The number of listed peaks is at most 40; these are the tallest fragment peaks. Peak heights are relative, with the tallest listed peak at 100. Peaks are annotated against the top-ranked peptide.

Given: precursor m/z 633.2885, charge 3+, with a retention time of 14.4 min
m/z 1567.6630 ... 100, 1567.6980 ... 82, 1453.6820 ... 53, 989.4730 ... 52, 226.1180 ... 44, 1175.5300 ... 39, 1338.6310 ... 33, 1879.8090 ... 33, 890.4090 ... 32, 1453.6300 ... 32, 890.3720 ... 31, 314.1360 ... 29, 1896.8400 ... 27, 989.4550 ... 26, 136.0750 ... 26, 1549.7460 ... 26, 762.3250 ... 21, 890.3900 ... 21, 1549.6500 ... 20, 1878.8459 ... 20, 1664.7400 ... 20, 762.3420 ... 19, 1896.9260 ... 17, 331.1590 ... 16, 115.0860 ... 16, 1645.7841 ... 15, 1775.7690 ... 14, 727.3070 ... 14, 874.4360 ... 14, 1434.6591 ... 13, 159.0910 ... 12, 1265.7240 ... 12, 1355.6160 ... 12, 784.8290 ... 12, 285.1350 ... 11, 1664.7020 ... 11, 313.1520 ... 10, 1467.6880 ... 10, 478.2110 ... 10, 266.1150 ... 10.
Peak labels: 331.1590: y3 +PQS; 478.2110: b5; 762.3250: b7 +FH; 890.3900: b8 +Q; 989.4550: b9 +V; 1175.5300: b10 +W; 1338.6310: b11 +Y; 1453.6300: b12 +D; 727.3070: b12²⁺; 1567.6630: b13 +N; 1664.7400: b14 +P; 313.1520: y3-H2O; 314.1360: y3-NH3; 266.1150: b3-H2O; 1549.6500: b13-H2O; 1775.7690: b15-NH3; 226.1180: int. PQ; 285.1350: int. HF; 136.0750: immonium Y; 159.0910: immonium W
ID: DPAGHFHQVWYDNPQS (prob. 0.99)
Modified residues: none
Molecular formula: C86H112N24O26
Share of listed intensity explained: 50%
Cleavages seen: 9 of 15
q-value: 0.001
From protein: Di-N-acetylchitobiase (CTBS, Q01459)
Measured neutral mass: 1896.844 Da
Order not shown by the fragments: D1-H5, F6-H7, Q15-S16

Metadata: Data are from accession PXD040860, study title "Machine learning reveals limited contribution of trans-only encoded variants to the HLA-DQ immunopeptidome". The sample was taken from Homo sapiens. Sample conditions: run type: fraction series; strain: IHW09061; material: HLA-homozygous B lymphoblastoid cells; medium: RPMI with 15% fetal bovine serum and sodium pyruvate; extract: HLA-DQ-bound peptides (SPVL3 antibody affinity eluate); fraction: RP-HPLC fraction 20. Sample preparation did not include digestion with a protease. Acquired on TripleTOF 5600.